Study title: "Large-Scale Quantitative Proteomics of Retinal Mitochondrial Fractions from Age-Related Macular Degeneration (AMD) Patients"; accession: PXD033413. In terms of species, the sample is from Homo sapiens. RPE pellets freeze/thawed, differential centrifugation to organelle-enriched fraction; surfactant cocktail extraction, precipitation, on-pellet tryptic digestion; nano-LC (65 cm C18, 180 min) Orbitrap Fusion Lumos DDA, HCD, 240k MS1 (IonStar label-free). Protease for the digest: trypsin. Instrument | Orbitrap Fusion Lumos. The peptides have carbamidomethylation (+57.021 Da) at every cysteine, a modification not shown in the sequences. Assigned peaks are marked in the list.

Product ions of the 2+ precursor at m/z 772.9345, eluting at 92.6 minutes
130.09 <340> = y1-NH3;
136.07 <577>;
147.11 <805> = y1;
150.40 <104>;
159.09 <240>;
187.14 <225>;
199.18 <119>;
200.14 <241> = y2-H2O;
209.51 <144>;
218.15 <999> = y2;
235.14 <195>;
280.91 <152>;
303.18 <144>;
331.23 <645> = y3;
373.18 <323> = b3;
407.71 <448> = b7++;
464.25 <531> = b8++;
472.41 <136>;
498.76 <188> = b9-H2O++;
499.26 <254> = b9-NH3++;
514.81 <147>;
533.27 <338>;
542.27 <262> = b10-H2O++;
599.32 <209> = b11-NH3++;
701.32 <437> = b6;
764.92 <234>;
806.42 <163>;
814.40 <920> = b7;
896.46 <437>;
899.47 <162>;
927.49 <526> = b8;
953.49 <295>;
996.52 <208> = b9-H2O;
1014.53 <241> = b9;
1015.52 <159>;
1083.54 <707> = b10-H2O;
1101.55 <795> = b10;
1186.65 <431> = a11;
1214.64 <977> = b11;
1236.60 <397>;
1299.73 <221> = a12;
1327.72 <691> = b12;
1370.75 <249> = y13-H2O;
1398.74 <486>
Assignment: RTDEQALLSSILAK (high)
Modified residues: none; Molecular formula: C66H117N19O23; Precursor mass error: -1.6 ppm; Protein: Ragulator complex protein LAMTOR1 (LAMTOR1, Q6IAA8); Species: Homo sapiens; Stretches of unproven order: R1-D3, E4-A6